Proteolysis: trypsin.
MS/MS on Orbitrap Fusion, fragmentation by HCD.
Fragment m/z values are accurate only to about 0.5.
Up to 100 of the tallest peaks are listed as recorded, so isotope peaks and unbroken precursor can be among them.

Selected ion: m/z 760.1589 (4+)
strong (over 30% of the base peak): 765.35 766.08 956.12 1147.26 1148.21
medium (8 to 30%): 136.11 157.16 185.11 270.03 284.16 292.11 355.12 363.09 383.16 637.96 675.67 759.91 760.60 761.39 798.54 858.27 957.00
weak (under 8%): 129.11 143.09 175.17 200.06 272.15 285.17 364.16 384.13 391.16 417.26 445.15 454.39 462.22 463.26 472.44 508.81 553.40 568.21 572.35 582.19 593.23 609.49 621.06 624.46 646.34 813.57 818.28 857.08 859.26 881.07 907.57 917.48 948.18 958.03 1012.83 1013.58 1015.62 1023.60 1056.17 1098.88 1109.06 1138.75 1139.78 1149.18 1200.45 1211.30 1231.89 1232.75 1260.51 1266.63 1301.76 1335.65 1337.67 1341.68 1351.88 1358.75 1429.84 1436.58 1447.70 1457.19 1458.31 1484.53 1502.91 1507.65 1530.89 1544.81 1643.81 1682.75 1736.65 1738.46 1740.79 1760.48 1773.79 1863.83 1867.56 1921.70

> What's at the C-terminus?
Arginine, symbol R.

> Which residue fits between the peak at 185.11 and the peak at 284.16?
Gap: 99.05 | Match: valine (V) | Residue mass: 99.07

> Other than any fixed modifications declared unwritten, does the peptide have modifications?
No modification to report.

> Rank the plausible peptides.
AIVYQAVPGDLPTQESKPAEAYRPPALR
ID confidence: 99%

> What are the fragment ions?
imm Y at 136.11 | a2 or y1-18 at 157.16 | y1 at 175.17 | b2 at 185.11 | y2-18 at 270.03 | b3 at 284.16 | y6^2 at 355.12 | y8^2 at 472.44 | y5 at 553.40 | y11^2 at 621.06 | y17^3 at 637.96 | b6 at 646.34 | y18^3 at 675.67 | y21^3 at 765.35 | y22^3 at 798.54 | y15^2 at 857.08 | y16^2 at 907.57 | b18^2 at 948.18 | y17^2 at 956.12 | y18^2 at 1012.83 | y20^2 at 1098.88 | y21^2 at 1147.26

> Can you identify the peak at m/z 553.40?
The signal at m/z 553.40 is annotated y5: the last 5 residues (PPALR), charge 1+.